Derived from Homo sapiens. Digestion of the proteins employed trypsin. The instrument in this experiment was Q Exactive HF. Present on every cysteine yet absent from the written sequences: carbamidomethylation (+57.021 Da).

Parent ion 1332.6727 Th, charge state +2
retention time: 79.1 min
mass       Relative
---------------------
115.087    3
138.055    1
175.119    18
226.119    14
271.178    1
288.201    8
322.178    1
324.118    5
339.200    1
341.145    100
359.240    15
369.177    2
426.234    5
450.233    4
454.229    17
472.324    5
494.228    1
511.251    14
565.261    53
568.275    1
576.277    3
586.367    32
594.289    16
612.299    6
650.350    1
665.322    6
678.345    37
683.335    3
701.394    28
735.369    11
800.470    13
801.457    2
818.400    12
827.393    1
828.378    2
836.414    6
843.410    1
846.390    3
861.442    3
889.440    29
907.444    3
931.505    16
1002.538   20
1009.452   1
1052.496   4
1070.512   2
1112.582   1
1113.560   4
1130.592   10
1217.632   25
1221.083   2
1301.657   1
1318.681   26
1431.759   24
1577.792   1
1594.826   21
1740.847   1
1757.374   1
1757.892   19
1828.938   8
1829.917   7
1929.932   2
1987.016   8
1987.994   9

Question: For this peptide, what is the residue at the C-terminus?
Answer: R, arginine.

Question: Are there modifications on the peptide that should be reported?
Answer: Yes, record cyclisation to pyroglutamate on the N-terminus.

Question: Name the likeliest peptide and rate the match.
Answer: {"(pyro)-QLPQDLGTAYYLTSQAMVDNLALR": "very high"}

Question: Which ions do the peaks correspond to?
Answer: y1 (175.119); internal PQ (226.119); y2-NH3 (271.178); y2 (288.201); b3 (322.178); internal LPQ (339.200); internal PQD (341.145); y3 (359.240); b4 (450.233); internal LPQD (454.229); y4 (472.324); internal AYYL (511.251); b5 (565.261); y5 (586.367); internal PQDLGT (612.299); a6 (650.350); b6 (678.345); y6 (701.394); b7 (735.369); y7 (800.470); b8-H2O (818.400); b8 (836.414); b9-H2O (889.440); b9 (907.444); y8 (931.505); y9 (1002.538); b10-H2O (1052.496); b10 (1070.512); y10-H2O (1112.582); y10-NH3 (1113.560); y10 (1130.592); y11 (1217.632); y12-NH3 (1301.657); y12 (1318.681); y13 (1431.759); y14-NH3 (1577.792); y14 (1594.826); y15-NH3 (1740.847); y15 (1757.892); y16 (1828.938); y18 (1987.016)

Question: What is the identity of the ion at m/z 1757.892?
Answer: The ion observed at m/z 1757.892 is y15. It represents the last 15 residues (YYLTSQAMVDNLALR), charge 1+.